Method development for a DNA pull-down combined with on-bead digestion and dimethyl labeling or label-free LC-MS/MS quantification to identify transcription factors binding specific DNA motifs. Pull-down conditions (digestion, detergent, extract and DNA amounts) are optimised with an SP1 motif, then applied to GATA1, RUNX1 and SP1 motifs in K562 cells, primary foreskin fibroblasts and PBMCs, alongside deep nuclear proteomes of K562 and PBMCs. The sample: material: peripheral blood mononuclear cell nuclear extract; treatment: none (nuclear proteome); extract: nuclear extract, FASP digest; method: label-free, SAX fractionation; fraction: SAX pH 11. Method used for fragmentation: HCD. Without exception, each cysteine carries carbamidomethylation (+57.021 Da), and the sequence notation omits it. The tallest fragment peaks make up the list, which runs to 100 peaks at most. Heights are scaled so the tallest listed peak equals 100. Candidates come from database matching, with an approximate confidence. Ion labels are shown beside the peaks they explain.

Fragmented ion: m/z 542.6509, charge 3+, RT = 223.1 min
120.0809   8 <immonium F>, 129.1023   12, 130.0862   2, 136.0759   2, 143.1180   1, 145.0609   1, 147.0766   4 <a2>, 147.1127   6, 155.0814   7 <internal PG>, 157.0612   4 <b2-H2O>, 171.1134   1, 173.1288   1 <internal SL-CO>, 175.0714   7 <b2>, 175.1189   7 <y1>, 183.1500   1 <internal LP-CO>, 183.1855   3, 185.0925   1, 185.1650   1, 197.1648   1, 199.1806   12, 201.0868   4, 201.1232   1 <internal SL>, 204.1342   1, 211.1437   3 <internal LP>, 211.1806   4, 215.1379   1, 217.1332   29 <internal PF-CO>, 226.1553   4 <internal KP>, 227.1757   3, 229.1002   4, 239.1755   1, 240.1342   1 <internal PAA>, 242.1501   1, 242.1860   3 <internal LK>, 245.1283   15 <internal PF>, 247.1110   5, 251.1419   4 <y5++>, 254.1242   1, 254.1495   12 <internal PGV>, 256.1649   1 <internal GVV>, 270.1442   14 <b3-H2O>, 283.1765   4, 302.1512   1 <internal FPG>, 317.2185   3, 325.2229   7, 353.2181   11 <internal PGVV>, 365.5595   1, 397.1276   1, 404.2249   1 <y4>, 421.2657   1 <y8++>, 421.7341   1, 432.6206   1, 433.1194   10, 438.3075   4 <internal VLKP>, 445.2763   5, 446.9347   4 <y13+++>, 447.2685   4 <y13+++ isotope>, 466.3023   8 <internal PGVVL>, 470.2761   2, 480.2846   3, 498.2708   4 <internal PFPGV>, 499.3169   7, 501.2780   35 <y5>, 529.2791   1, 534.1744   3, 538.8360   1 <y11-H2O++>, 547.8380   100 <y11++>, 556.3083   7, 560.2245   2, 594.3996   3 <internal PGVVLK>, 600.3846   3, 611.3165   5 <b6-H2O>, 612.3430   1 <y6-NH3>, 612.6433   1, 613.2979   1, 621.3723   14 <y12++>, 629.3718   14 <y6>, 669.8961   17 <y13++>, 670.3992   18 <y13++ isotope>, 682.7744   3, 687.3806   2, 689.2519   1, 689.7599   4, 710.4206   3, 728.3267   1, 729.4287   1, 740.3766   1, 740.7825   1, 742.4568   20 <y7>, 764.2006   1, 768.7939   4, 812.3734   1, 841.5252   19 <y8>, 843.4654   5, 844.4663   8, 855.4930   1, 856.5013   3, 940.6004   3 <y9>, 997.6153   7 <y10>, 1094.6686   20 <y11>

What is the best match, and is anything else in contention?
1. SSLPFPGVVLKPAASR, probability 0.99